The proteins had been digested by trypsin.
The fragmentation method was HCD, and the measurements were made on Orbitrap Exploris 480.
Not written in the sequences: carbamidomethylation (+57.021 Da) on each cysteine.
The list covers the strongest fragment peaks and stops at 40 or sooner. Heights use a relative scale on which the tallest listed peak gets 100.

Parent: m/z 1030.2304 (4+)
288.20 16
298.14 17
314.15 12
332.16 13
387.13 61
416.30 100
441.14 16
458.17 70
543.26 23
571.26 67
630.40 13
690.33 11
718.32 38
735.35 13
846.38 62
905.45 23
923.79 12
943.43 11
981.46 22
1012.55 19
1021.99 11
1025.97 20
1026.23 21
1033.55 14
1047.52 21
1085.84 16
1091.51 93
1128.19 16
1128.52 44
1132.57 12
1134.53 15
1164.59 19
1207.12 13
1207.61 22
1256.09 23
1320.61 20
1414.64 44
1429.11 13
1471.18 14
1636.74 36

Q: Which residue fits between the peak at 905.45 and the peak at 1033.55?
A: Taking the difference yields 128.10, in agreement with lysine (K), residue mass 128.09.

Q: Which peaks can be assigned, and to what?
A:
416.30 → y(3) +IRK
630.40 → y(5) +VD
905.45 → y(7) +CD
1033.55 → y(8) +K
1164.59 → y(9) +M
1047.52 → y(17)^2
1132.57 → y(19)^2 +GI
1256.09 → y(21)^2 +SC
1320.61 → y(22)^2 +E
1414.64 → y(24)^2 +GM
1471.18 → y(25)^2 +L
1091.51 → y(28)^3 +PSF
387.13 → b(3) +CPE
458.17 → b(4) +A
571.26 → b(5) +L
718.32 → b(6) +F
846.38 → b(7) +Q
943.43 → b(8) +P
543.26 → a(5)
690.33 → a(6)
1025.97 → precursor-NH3^4
298.14 → internal PEA
332.16 → internal PSF
1026.23 → precursor-NH3^4 13C

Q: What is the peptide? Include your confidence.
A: CPEALFQPSFLGMESCGIHETTFNSIMKCDVDIRK
Reliability: high
Alternatives: none

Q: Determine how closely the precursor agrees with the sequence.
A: The calculated m/z comes out at 1030.2292, for an error of +1.2 ppm.

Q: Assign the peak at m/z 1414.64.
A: The peak at m/z 1414.64 comes from y(24)^2, that is, the last 24 residues (GMESCGIHETTFNSIMKCDVDIRK), charge 2+.